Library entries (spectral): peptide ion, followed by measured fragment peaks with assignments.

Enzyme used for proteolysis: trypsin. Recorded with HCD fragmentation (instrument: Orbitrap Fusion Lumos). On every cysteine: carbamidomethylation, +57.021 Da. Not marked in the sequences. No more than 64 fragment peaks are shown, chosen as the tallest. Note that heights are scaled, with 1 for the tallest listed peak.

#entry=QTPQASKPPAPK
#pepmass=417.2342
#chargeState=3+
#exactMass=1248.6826
Peak m/z	Intensity	assignment
115.0862	0.12
129.1019	1.00	y1-H2O
130.0648	0.08
130.0860	0.14	y1-NH3
140.0703	0.30
147.1124	0.22	y1
159.0912	0.20
167.0810	0.06
175.1186	0.14
178.2664	0.35
184.1077	0.11
185.0916	0.29
198.1235	0.11
204.1339	0.08
212.1026	0.15	b2-H2O
216.1338	0.13
226.1181	0.36
226.1546	0.13	y2-H2O
240.1342	0.07
244.1651	0.43	y2
252.1087	0.08
255.1572	0.33	y5++
258.1444	0.09
266.1494	0.10	int(PPA)
276.1540	0.07
296.8765	0.11
297.1552	0.16	int(PQA)
303.8910	0.08
321.1552	0.12
335.1901	0.12
340.8655	0.26	y10+++
346.9740	0.12
347.1784	0.12
368.1884	0.34
384.1877	0.07	int(PQAS)
386.2392	0.09
387.1866	0.09
389.2147	0.11
398.2390	0.08	y8++
401.2850	0.07
408.2350	0.10
411.2305	0.13	prec-H2O+++
412.2548	0.24	y4
437.2132	0.08	b4-H2O
453.2629	0.10	y9-H2O++
453.7591	0.09	y9-NH3++
493.2762	0.10
494.7641	0.11	b10-H2O++
509.3075	0.73	y5
510.7949	0.44	y10++
512.2803	0.07	int(PQASK)
565.2275	0.18
581.3293	0.10
593.2709	0.15
617.3611	0.24
637.4017	0.07	y6
671.3757	0.06
686.3815	0.06
704.3928	0.62
706.3538	0.10
724.4333	0.13	y7
777.4265	0.08
795.4721	0.33	y8
923.5245	0.07	y9
Probability: 0.99

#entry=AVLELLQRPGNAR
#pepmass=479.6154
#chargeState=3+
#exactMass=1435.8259
Peak m/z	Intensity	assignment
129.1017	0.10
130.0858	0.16
136.0753	0.14
143.1175	0.50	a2
147.1123	0.15
157.0969	0.05
159.1124	0.04
160.7760	0.03
171.1122	0.14	b2
173.1281	0.04
175.1073	0.07
175.1184	0.09	y1
178.2665	0.37
196.1439	0.10
197.1278	0.04
199.1799	0.03
203.1012	0.03
215.1385	0.13	int(LE-CO)
224.1397	0.06
243.1334	0.13	int(LE)
251.1496	0.10
253.0931	0.04
259.1747	0.05
260.1966	0.04
262.1391	0.04
267.1488	0.04
276.4687	0.03
288.2020	0.04
362.1815	0.08
380.1924	0.06
389.2502	0.05
399.7194	0.04	y7++
401.6936	0.03
456.1569	0.03
456.2610	0.09	y8++
493.2752	0.05
497.2493	0.03	y5-NH3
512.8035	0.39	y9++
513.2440	0.07
514.2729	0.08	y5
517.3450	0.09
518.2933	0.07
522.2480	0.06
533.2713	0.07
568.3200	0.06	y10-H2O++
569.7850	0.05
577.3249	0.30	y10++
588.3361	0.04
598.3322	0.04
605.3128	0.05
618.3246	0.07
623.3600	0.04
628.3782	0.04
633.8668	1.00	y11++
646.3884	0.10
662.3346	0.05
663.3386	0.08
683.8990	0.05
718.3979	0.03
735.4002	0.07
759.4739	0.05
810.4042	0.03
813.4257	0.03
966.4680	0.07
Probability: 0.99

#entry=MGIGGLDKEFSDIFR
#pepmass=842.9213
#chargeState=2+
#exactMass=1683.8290
Peak m/z	Intensity	assignment
150.8662	0.06
153.2875	0.05
156.4993	0.06
168.4498	0.06
169.7438	0.05
175.1183	0.09	y1
178.2577	0.17
178.2673	1.00
185.1305	0.06
257.9775	0.07
287.9056	0.07
435.2714	0.14	y3
610.9493	0.07
692.3475	0.14	y12++
749.3893	0.17
784.3981	0.14	y6
886.7062	0.08
913.4403	0.27	y7
1041.5276	0.18	y8
1080.5524	0.14
1156.5613	0.13	y9
1157.5667	0.13	y9 isotope
1383.6914	0.10	y12
1507.8271	0.08
Probability: 0.99